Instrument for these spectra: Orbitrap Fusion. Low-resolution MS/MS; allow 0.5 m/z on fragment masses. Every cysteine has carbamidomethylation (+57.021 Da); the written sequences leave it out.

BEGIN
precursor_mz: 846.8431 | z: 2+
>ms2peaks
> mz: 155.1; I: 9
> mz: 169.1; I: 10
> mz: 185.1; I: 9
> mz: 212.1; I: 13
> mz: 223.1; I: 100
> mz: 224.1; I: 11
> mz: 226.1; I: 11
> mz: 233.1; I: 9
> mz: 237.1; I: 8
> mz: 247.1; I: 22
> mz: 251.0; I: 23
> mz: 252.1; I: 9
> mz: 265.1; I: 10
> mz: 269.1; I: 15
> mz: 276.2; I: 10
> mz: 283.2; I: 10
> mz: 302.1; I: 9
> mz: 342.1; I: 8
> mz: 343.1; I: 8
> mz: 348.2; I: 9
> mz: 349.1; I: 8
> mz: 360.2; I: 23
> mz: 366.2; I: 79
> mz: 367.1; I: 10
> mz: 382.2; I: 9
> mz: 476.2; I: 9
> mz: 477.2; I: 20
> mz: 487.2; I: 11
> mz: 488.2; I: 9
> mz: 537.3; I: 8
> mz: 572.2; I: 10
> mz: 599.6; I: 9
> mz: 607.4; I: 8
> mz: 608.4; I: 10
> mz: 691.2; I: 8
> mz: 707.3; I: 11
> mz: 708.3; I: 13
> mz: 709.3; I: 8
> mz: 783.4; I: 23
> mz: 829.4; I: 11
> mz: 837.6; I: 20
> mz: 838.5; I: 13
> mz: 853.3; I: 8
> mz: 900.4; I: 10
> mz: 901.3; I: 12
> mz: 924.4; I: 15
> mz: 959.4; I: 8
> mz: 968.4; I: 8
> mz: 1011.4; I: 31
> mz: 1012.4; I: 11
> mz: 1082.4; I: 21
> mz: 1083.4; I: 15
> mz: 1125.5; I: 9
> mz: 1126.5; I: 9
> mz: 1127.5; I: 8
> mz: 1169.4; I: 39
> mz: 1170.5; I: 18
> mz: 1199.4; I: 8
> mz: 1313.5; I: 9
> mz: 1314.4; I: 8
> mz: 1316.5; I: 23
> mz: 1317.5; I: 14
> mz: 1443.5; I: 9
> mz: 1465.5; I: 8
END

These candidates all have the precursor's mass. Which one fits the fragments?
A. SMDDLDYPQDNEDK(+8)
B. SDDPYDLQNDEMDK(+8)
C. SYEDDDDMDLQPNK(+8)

C.

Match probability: 0.99
Labelled peaks: 155.1 [y1], 223.1 [a2], 233.1 [b2-H2O], 251.0 [b2], 269.1 [y2], 348.2 [y3-H2O], 366.2 [y3], 367.1 [y3+i], 476.2 [y4-H2O], 477.2 [b4-H2O or y4-NH3], 599.6 [y10^2], 607.4 [y5], 707.3 [b6-H2O], 853.3 [y7], 968.4 [y8], 1199.4 [b10], 1313.5 [y11], 1314.4 [y11+i]